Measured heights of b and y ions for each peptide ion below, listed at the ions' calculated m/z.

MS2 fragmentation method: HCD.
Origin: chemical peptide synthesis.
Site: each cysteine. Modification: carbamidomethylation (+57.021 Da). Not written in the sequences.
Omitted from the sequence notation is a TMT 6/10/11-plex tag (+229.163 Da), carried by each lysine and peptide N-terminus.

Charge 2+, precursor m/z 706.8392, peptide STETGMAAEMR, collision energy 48
175.119 : 100 (y1)
306.159 : 96 (y2)
317.202 : 33 (b1)
418.250 : 19 (b2)
435.202 : 5 (y3)
506.239 : 7 (y4)
547.292 : 30 (b3)
577.276 : 5 (y5)
648.340 : 18 (b4)
705.362 : 83 (b5)
708.317 : 3 (y6)
765.338 : 6 (y7)
836.402 : 36 (b6)
866.386 : 9 (y8)
907.439 : 16 (b7)
978.476 : 3 (b8)
995.428 : 3 (y9)
1096.476 : 2 (y10)

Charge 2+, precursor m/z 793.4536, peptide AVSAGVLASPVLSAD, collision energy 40
134.045 : 3 (y1)
205.082 : 8 (y2)
292.114 : 3 (y3)
301.207 : 12 (b1)
400.276 : 16 (b2)
405.198 : 2 (y4)
487.308 : 12 (b3)
558.345 : 13 (b4)
601.319 : 2 (y6)
615.366 : 60 (b5)
714.435 : 100 (b6)
827.519 : 38 (b7)
898.556 : 25 (b8)
985.588 : 17 (b9)

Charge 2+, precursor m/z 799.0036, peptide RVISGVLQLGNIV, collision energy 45
118.086 : 2 (y1)
231.170 : 12 (y2)
386.271 : 26 (b1)
421.276 : 56 (b6^2)
477.819 : 56 (b7^2)
485.340 : 6 (b2)
541.848 : 100 (b8^2)
598.390 : 10 (b9^2)
626.901 : 10 (b10^2)
683.922 : 4 (b11^2)
685.456 : 5 (b4)
742.477 : 36 (b5)
841.546 : 56 (b6)
954.630 : 48 (b7)
1082.688 : 27 (b8)
1252.794 : 3 (b10)
1366.837 : 7 (b11)

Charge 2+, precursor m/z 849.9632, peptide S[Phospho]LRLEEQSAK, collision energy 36
376.276 : 100 (y1)
396.227 : 3 (y5^2)
397.169 : 5 (b1)
447.313 : 37 (y2)
534.345 : 41 (y3)
595.341 : 6 (y8^2)
651.883 : 20 (y9^2)
662.403 : 23 (y4)
791.446 : 26 (y5)
920.489 : 16 (y6)
1033.573 : 23 (y7)

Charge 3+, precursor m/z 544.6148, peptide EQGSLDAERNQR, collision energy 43
175.119 : 39 (y1)
287.164 : 21 (y4^2)
303.178 : 9 (y2)
351.686 : 3 (y5^2)
359.213 : 25 (b1)
387.204 : 100 (y6^2)
417.220 : 18 (y3)
444.718 : 4 (y7^2)
487.271 : 13 (b2)
501.260 : 1 (y8^2)
544.293 : 26 (b3)
573.286 : 4 (y10^2)
608.312 : 3 (b9^2)
631.325 : 31 (b4)
637.316 : 5 (y11^2)
665.333 : 2 (b10^2)
729.363 : 5 (b11^2)
744.409 : 4 (b5)
773.401 : 3 (y6)
859.436 : 15 (b6)
930.473 : 1 (b7)

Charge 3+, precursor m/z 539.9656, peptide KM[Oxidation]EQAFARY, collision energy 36
182.081 : 60 (y1)
294.218 : 40 (b1^2)
496.286 : 60 (b4^2)
531.805 : 100 (b5^2)
556.288 : 40 (y4)
605.339 : 60 (b6^2)
627.325 : 80 (y5)
640.857 : 40 (b7^2)
755.383 : 80 (y6)
884.426 : 40 (y7)